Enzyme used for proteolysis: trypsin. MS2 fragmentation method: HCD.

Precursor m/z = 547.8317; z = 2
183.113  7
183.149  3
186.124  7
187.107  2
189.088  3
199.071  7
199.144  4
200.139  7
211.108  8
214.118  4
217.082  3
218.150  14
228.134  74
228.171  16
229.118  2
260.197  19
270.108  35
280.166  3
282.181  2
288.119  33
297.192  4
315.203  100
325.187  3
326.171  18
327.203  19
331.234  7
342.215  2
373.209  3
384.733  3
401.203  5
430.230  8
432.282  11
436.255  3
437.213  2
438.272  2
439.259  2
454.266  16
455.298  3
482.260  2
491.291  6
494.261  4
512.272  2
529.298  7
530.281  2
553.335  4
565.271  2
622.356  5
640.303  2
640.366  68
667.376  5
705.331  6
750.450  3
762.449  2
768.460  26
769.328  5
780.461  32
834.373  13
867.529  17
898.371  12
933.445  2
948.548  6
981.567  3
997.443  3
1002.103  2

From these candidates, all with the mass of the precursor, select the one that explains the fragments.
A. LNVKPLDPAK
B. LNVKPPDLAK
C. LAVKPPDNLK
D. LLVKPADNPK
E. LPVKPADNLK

Option A. Counting the matched b and y ions gives 15 for A, 13 for B, 4 for C, 3 for D and 4 for E.

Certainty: 99%
Peak identities: y3 315.203 | b2 228.134 | y6 640.366 | b7 780.461 | y7 768.460 | b3 327.203 | int(PLD) 326.171 | y8 867.529 | int(KPLD) 454.266 | int(VK) 228.171 | y2 218.150 | b2-NH3 211.108 | y4 430.230 | a2 200.139 | int(NV-CO) 186.124 | y9++ 491.291 | b9 948.548 | y6-H2O 622.356 | y3-H2O 297.192 | int(NV) 214.118 | int(PLDPA) 494.261 | b4 455.298 | y9 981.567 | y7-H2O 750.450 | y7++ 384.733 | b8++ 439.259 | b4-NH3 438.272 | b7-H2O 762.449 | int(NVK) 342.215 | int(LD) 229.118
Probably co-isolated: VVEGM[Oxidation]QFDR/2 at m/z 548.76, with b2 199.144 | y3 437.213 | y4 565.271 | y6 769.328 | y7 898.371 | y8 997.443